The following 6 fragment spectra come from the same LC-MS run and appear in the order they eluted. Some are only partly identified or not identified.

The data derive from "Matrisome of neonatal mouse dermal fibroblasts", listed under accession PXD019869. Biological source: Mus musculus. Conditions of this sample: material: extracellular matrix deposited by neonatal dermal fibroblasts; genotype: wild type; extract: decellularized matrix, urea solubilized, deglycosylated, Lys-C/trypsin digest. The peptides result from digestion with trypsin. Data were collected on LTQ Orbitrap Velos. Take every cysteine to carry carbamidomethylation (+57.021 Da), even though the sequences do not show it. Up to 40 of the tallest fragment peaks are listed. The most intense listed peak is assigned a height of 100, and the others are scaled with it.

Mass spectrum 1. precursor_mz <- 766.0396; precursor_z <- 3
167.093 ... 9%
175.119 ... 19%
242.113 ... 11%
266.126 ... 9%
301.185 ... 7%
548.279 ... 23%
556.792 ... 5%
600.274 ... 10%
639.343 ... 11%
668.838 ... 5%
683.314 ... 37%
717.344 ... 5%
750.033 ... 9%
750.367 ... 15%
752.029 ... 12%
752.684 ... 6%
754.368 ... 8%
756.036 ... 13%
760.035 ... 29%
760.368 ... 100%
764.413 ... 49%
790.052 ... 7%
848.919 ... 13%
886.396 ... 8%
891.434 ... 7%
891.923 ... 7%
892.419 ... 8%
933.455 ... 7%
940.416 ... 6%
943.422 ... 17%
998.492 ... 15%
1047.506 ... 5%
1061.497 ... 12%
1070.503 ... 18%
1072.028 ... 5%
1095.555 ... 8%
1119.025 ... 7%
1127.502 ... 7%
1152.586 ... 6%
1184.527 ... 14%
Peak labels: 175.119 is y1 +R, 556.792 is y11^2, 848.919 is y19^2, 1070.503 is y24^2, 600.274 is b6, 886.396 is b10, 943.422 is b11 +G, 1127.502 is b13 +P[Oxidation]A, 1184.527 is b14 +G, 1061.497 is b24^2, 1095.555 is y11-NH3, 548.279 is y11-NH3^2, 1152.586 is y12-NH3, 668.838 is y14-NH3^2, 760.035 is precursor-H2O^3, 760.368 is precursor-NH3^3, 242.113 is internal AGP[Oxidation]
Likeliest peptide: RGSP[Oxidation]GEAGSAGP[Oxidation]AGPP[Oxidation]GLRGSP[Oxidation]GSR
Match confidence: outside chance, 35%

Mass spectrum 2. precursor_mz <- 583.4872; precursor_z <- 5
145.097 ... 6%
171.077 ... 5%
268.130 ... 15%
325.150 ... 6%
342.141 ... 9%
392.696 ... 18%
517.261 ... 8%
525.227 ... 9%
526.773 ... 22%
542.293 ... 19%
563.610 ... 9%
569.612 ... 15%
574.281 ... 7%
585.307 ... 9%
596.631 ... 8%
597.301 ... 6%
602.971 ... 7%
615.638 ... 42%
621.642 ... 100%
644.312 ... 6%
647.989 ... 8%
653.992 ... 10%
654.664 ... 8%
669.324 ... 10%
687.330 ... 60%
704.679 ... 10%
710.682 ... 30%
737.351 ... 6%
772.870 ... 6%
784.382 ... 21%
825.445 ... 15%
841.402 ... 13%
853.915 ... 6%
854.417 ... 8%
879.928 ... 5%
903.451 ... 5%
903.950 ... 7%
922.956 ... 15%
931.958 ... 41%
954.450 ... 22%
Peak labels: 517.261 is y5, 574.281 is y6 +G, 687.330 is y7 +P[Oxidation], 784.382 is y8 +P, 392.696 is y8^2, 841.402 is y9 +G, 954.450 is y10 +P[Oxidation], 853.915 is b18^2, 569.612 is b18^3, 903.451 is b19^2 +V, 931.958 is b20^2 +G, 621.642 is b20^3, 653.992 is b21^3 +P, 710.682 is b23^3 +P[Oxidation]G, 669.324 is y7-H2O, 922.956 is b20-H2O^2, 171.077 is internal P[Oxidation]G, 268.130 is internal GPP[Oxidation], 325.150 is internal GPP[Oxidation]G, 854.417 is b18^2 isotope, 903.950 is b19^2 isotope
Likeliest peptide: EGGKGPRGETGPAGRP[Oxidation]GEVGPP[Oxidation]GPP[Oxidation]GP[Oxidation]AGEK
Match confidence: outside chance, 35%

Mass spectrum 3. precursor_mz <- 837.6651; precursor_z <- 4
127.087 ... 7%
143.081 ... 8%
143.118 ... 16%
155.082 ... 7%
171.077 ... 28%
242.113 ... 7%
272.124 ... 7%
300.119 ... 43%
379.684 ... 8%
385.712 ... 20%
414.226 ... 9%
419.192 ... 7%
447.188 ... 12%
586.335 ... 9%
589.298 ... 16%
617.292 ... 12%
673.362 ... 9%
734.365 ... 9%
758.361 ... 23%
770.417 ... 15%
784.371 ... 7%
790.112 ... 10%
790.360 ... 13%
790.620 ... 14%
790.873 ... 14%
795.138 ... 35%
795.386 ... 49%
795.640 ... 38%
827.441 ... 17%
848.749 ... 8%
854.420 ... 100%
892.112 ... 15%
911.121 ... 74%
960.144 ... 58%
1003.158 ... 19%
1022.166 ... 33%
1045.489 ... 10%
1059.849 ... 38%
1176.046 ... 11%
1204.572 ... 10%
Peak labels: 586.335 is y6, 673.362 is y7 +S, 770.417 is y8 +P, 385.712 is y8^2, 827.441 is y9 +G, 414.226 is y9^2, 854.420 is y28^3, 892.112 is y29^3 +L, 911.121 is y30^3 +G, 960.144 is y31^3 +F, 1003.158 is y32^3 +E, 1022.166 is y33^3 +G, 1059.849 is y34^3 +P[Oxidation], 795.138 is y34^4, 617.292 is b6, 143.118 is a2, 589.298 is a6, 127.087 is internal GP-CO, 143.081 is internal AA, 155.082 is internal GP, 171.077 is internal P[Oxidation]G, 242.113 is internal GPS, 272.124 is internal GTP[Oxidation], 300.119 is internal P[Oxidation]GE, 447.188 is internal P[Oxidation]GEF, 795.386 is y34^4 isotope, 795.640 is y34^4 2nd isotope
Likeliest peptide: GLP[Oxidation]GEFGLP[Oxidation]GPAGPRGERGTP[Oxidation]GESGAAGPSGPIGSR
Match confidence: outside chance, 30%

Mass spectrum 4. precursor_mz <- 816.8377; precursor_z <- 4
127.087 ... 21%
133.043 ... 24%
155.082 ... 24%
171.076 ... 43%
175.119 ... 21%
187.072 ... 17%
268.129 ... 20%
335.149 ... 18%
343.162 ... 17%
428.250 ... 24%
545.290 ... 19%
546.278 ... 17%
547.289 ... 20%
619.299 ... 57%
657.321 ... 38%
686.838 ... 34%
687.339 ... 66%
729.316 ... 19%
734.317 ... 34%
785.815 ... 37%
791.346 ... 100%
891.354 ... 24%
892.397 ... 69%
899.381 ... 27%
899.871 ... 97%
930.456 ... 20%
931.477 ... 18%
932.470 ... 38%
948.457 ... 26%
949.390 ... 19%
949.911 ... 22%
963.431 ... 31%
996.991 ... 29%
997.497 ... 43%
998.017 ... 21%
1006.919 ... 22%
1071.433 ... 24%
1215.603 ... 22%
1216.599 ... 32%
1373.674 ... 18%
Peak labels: 175.119 is y1 +R, 335.149 is y2 +C, 619.299 is y5 +GNL, 734.317 is y6 +N[Deamidated], 791.346 is y7 +G, 892.397 is y8 +T, 963.431 is y9 +A, 729.316 is b6, 785.815 is b13^2, 899.871 is b15^2 +ID, 949.390 is b16^2 +V, 1006.919 is b17^2 +D, 1071.433 is b18^2 +E, 891.354 is b15-NH3^2, 133.043 is a1
Likeliest peptide: CNHGFILSHNN[Deamidated]DCIDVDECATGN[Deamidated]GNLCR
Match confidence: uncertain, 45%
Close rivals: CNHGFILSHN[Deamidated]NDCIDVDECATGN[Deamidated]GNLCR - uncertain, 40%
The fragments leave the site open.
Protein: Fibrillin-1 (Fbn1, Q61554)

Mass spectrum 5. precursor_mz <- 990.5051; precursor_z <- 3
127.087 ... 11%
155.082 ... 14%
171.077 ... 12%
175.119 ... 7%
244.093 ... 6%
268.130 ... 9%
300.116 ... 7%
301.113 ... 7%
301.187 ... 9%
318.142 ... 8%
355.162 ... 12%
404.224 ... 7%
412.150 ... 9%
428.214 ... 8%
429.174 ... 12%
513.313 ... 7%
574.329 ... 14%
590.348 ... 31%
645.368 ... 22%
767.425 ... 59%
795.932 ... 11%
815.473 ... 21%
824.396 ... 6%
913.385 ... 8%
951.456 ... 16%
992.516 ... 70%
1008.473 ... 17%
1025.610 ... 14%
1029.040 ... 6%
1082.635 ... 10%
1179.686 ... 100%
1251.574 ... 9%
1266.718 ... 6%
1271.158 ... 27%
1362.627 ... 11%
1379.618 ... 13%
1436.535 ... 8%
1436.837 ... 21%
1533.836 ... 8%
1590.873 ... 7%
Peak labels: 175.119 is y1 +R, 404.224 is y4 +TGA, 574.329 is y6 +GL, 645.368 is y7 +A, 815.473 is y9 +GI, 1025.610 is y11 +PL, 513.313 is y11^2, 1082.635 is y12 +G, 1179.686 is y13 +P, 590.348 is y13^2, 1266.718 is y14 +S, 1533.836 is y17 +PP[Oxidation]G, 767.425 is y17^2, 1590.873 is y18 +G, 795.932 is y18^2, 1029.040 is y23^2, 1271.158 is y28^2, 244.093 is b3 +GDA, 301.113 is b4 +G, 429.174 is b5 +Q, 1251.574 is b14, 1379.618 is b15 +Q, 412.150 is b5-NH3, 127.087 is internal GP-CO, 155.082 is internal GP, 171.077 is internal P[Oxidation]G, 268.130 is internal GPP[Oxidation], 300.116 is internal P[Oxidation]GE, 355.162 is internal PP[Oxidation]GS, 428.214 is internal P[Oxidation]GEK
Likeliest peptide: GDAGQP[Oxidation]GEKGPP[Oxidation]GAQGPP[Oxidation]GSPGPLGIAGLTGAR
Match confidence: outside chance, 30%

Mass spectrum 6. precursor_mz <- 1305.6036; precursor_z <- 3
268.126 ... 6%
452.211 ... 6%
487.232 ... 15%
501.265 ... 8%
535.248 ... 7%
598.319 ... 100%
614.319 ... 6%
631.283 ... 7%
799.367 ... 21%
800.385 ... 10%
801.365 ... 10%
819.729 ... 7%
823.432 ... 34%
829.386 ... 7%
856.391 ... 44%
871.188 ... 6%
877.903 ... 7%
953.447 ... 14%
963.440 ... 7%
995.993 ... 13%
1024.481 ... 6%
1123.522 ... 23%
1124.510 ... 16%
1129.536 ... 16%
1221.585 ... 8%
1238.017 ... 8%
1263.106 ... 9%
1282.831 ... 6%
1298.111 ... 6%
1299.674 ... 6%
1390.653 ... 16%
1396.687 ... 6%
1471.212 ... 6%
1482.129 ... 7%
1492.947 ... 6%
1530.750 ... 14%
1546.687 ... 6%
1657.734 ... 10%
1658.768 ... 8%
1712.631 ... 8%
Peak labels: 501.265 is y4, 598.319 is y5 +P, 823.432 is y7 +PQ, 995.993 is y18^2, 1024.481 is y19^2 +G, 1129.536 is y21^2 +PP[Oxidation], 1263.106 is y24^2 +PP[Oxidation]G, 1396.687 is y27^2 +PP[Oxidation]G, 487.232 is b5, 631.283 is b7 +SG, 799.367 is b9 +PA, 856.391 is b10 +G, 953.447 is b11 +P, 1123.522 is b13 +P[Oxidation]G, 1390.653 is b16 +PP[Oxidation]G, 1657.734 is b19 +PP[Oxidation]G, 829.386 is b19^2, 877.903 is b20^2 +P, 1546.687 is b33^2, 1299.674 is y11-H2O, 452.211 is internal PPQE, 535.248 is internal PP[Oxidation]GPP[Oxidation]G
Likeliest peptide: GRTGDSGPAGPP[Oxidation]GPP[Oxidation]GPP[Oxidation]GPP[Oxidation]GPPSGGYDFSFLPQPPQEK
Match confidence: outside chance, 35%